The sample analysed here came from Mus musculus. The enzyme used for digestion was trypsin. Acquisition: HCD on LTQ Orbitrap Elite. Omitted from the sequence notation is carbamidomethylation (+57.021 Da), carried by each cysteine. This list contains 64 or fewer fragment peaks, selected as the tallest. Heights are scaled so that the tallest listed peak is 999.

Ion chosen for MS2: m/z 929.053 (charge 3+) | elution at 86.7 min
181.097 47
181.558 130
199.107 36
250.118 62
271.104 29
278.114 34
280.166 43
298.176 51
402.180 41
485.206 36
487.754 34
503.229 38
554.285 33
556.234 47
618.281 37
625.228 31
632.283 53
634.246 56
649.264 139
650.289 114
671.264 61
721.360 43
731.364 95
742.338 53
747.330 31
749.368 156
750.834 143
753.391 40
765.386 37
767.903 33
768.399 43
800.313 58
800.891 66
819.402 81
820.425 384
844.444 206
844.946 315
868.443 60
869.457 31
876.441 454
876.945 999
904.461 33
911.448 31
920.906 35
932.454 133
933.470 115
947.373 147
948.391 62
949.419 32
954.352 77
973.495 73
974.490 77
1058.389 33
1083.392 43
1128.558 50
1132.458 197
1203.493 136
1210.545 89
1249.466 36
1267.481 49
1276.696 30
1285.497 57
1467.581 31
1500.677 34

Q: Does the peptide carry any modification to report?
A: Yes. Modification(s): oxidation on M6.

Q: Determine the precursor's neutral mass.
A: Neutral mass = 3 × (m/z − 1.00728) = 2784.137 Da.

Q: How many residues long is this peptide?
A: 25 residues in total.

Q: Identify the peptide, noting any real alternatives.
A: NYEDGM[+15.9949]EVETTPTVAGQFEDADVDH
Probability: 0.99

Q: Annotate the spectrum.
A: a2 (250.118), y2 (271.104), b2 (278.114), internal PTV-H2O (280.166), internal PTV (298.176), y4 (485.206), y5 (556.234), y6 (671.264), y14 2+ (750.834), y7 (800.313), y8 (947.373), b8 (954.352), b9 (1083.392), y10 (1132.458), y11 (1203.493), b11-H2O (1267.481), b11 (1285.497), y14 (1500.677)